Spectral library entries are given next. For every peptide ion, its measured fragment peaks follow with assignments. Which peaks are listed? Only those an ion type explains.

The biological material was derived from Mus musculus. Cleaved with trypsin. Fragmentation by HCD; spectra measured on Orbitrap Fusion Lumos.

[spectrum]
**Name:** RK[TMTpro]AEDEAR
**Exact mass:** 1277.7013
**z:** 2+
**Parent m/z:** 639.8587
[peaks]
112.087|27 [immonium R-NH3]
157.108|26 [y1-H2O]
158.092|30 [y1-NH3]
175.119|244 [y1]
246.156|516 [y2]
357.188|41 [y3-H2O]
375.199|373 [y3]
452.763|65 [b5 2+]
490.225|67 [y4]
561.807|304 [y7 2+]
630.854|271 [precursor-H2O 2+]
631.345|999 [precursor-NH3 2+]
761.499|50 [a4]
789.487|36 [b4]
887.488|68 [b5-NH3]
904.517|540 [b5]
1005.569|77 [a6]
1033.559|354 [b6]
1122.602|112 [y7]
Est. probability: 95%

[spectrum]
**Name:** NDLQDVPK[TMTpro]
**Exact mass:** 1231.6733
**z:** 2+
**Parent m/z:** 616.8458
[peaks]
202.082|44 [a2]
213.050|17 [b2-NH3]
230.077|209 [b2]
242.150|44 [int. LQ]
244.093|72 [int. QD]
305.215|69 [whole tag]
315.167|29 [a3]
325.151|39 [b3-H2O]
326.135|51 [b3-NH3]
343.161|181 [b3]
357.177|98 [int. DLQ]
451.320|155 [y1]
471.221|28 [b4]
548.373|999 [y2]
569.220|25 [b5-NH3]
586.247|46 [b5]
647.444|89 [y3]
762.466|65 [y4]
873.505|25 [y5-NH3]
890.526|37 [y5]
Est. probability: 99%